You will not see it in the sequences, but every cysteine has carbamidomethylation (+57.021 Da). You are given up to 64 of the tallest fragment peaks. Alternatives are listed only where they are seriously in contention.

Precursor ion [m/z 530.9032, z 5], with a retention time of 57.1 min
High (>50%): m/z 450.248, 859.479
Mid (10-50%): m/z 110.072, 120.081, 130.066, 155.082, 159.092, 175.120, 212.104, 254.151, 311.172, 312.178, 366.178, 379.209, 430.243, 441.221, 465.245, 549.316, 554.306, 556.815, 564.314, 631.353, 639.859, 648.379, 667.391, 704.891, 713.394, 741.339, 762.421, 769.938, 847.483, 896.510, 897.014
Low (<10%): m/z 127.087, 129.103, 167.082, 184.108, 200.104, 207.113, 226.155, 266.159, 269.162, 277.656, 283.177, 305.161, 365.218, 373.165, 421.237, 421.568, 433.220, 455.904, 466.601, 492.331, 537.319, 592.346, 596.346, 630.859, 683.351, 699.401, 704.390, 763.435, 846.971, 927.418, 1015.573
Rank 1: HKLLKWWAQSFLPGVPNVVAGFR [99%]
Molecular formula: C129H192N34O27
Calculated monoisotopic mass: 2649.4696 Da
Bonds covered: 16 of 22
Species: Homo sapiens
Order not fixed by the main ion series: H1-K2, K5-Q9, G21-F22
What each peak is: 175.120 is y1, 379.209 is y3, 450.248 is y4, 549.316 is y5, 648.379 is y6, 762.421 is y7, 859.479 is y8, 430.243 is y8^2, 1015.573 is y10, 556.815 is y11^2, 266.159 is b2, 127.087 is b3^3, 492.331 is b4, 596.346 is b9^2, 639.859 is b10^2, 713.394 is b11^2, 769.938 is b12^2, 846.971 is b14^2, 896.510 is b15^2, 305.161 is y2-NH3, 433.220 is y4-NH3, 631.353 is y6-NH3, 630.859 is b10-H2O^2, 704.390 is b11-H2O^2, 704.891 is b11-NH3^2, 155.082 is int. PG, 184.108 is int. PN-CO, 200.104 is int. AQ, 212.104 is int. PN, 254.151 is int. PGV, 311.172 is int. VPN, 373.165 is int. WW, 465.245 is int. PGVPN, 564.314 is int. PGVPNV, 110.072 is Imm-H, 120.081 is Imm-F, 159.092 is Imm-W, 897.014 is b15^2 isotope

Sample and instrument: Organism of origin: Homo sapiens. Enzyme: trypsin. Fragmentation type: HCD.